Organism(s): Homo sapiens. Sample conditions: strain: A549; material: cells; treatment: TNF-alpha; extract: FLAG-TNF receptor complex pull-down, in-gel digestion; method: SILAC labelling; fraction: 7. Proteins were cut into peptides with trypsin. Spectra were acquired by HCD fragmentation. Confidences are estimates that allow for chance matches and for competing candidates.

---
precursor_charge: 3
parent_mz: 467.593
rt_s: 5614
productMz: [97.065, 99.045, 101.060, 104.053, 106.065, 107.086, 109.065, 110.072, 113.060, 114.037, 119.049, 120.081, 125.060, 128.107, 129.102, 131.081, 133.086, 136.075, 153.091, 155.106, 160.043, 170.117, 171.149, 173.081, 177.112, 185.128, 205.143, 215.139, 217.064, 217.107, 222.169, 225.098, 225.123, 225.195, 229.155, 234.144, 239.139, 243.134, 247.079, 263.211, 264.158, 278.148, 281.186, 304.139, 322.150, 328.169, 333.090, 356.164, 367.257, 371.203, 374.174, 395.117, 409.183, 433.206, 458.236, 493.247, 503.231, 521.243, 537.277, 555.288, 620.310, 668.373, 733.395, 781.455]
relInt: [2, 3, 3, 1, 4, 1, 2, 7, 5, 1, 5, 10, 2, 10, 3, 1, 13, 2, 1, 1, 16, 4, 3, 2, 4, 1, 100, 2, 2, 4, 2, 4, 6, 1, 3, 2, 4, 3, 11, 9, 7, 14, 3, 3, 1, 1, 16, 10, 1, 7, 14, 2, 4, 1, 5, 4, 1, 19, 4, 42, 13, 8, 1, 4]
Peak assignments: 104.053 is imm M, 110.072 is imm H, 120.081 is imm F, 128.107 is a1, 129.102 is y1-H2O, 215.139 is a2, 225.098 is SH internal, 225.123 is b2-H2O, 234.144 is y2, 243.134 is b2, 278.148 is y5²⁺, 304.139 is PSH-H2O internal, 322.150 is PSH internal, 356.164 is b3-H2O, 371.203 is y3, 374.174 is b3, 409.183 is PSHS internal, 458.236 is y4, 493.247 is a4, 503.231 is b4-H2O, 521.243 is b4, 537.277 is y5-H2O, 555.288 is y5, 620.310 is b5, 668.373 is y6, 733.395 is b6, 781.455 is y7
Top candidate: (ac)-LSMFVLLPSHSK 99%
Calculated monoisotopic mass: 1399.7534 Da
Explained intensity: 45%
Backbone bonds with an ion: 9 of 11
Source protein: Serpin B12 (SERPINB12, Q96P63)
Species: Homo sapiens
Neutral mass: 1399.757 Da